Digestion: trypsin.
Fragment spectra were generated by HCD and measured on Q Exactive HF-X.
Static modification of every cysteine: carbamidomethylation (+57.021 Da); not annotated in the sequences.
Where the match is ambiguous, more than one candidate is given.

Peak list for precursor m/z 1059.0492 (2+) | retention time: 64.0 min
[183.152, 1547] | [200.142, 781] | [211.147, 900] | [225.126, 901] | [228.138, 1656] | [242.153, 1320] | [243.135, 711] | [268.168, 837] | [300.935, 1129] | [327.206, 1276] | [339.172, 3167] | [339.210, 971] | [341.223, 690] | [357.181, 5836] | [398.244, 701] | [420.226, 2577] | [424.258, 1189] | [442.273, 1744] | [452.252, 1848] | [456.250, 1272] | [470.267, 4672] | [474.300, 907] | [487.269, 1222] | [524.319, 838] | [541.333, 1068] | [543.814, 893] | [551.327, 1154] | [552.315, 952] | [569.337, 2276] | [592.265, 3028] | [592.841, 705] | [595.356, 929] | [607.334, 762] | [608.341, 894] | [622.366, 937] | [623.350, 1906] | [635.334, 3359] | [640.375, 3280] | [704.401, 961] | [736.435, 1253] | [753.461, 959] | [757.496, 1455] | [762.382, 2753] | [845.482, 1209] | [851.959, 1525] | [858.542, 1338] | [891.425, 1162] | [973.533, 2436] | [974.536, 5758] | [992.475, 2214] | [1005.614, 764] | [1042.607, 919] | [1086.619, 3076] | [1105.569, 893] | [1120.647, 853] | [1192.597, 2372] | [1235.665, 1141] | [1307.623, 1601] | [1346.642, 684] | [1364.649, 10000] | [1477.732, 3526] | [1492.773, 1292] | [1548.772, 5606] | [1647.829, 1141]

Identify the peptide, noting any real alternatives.
ELNLVAIGDSLTEGIGDSTGR (fairly high, 90%)

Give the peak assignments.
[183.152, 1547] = none | [200.142, 781] = internal-LN-CO | [211.147, 900] = none | [225.126, 901] = b(2)-H2O | [228.138, 1656] = internal-LN | [242.153, 1320] = internal-AIG | [243.135, 711] = b(2) | [268.168, 837] = none | [300.935, 1129] = none | [327.206, 1276] = internal-NLV | [339.172, 3167] = b(3)-H2O | [339.210, 971] = none | [341.223, 690] = internal-LNL | [357.181, 5836] = b(3) | [398.244, 701] = internal-NLVA | [420.226, 2577] = y(4) | [424.258, 1189] = none | [442.273, 1744] = a(4) | [452.252, 1848] = b(4)-H2O | [456.250, 1272] = none | [470.267, 4672] = b(4) | [474.300, 907] = none | [487.269, 1222] = none | [524.319, 838] = none | [541.333, 1068] = none | [543.814, 893] = none | [551.327, 1154] = b(5)-H2O | [552.315, 952] = b(5)-NH3 | [569.337, 2276] = b(5) | [592.265, 3028] = none | [592.841, 705] = none | [595.356, 929] = none | [607.334, 762] = none | [608.341, 894] = none | [622.366, 937] = b(6)-H2O | [623.350, 1906] = b(6)-NH3 | [635.334, 3359] = none | [640.375, 3280] = b(6) | [704.401, 961] = none | [736.435, 1253] = b(7)-NH3 | [753.461, 959] = b(7) | [757.496, 1455] = none | [762.382, 2753] = y(8) | [845.482, 1209] = none | [851.959, 1525] = none | [858.542, 1338] = none | [891.425, 1162] = y(9) | [973.533, 2436] = none | [974.536, 5758] = none | [992.475, 2214] = y(10) | [1005.614, 764] = none | [1042.607, 919] = none | [1086.619, 3076] = none | [1105.569, 893] = y(11) | [1120.647, 853] = none | [1192.597, 2372] = y(12) | [1235.665, 1141] = none | [1307.623, 1601] = y(13) | [1346.642, 684] = y(14)-H2O | [1364.649, 10000] = y(14) | [1477.732, 3526] = y(15) | [1492.773, 1292] = none | [1548.772, 5606] = y(16) | [1647.829, 1141] = y(17)

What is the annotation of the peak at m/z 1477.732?
Peak at m/z 1477.732, assigned y(15): the last 15 residues (IGDSLTEGIGDSTGR), charge 1+.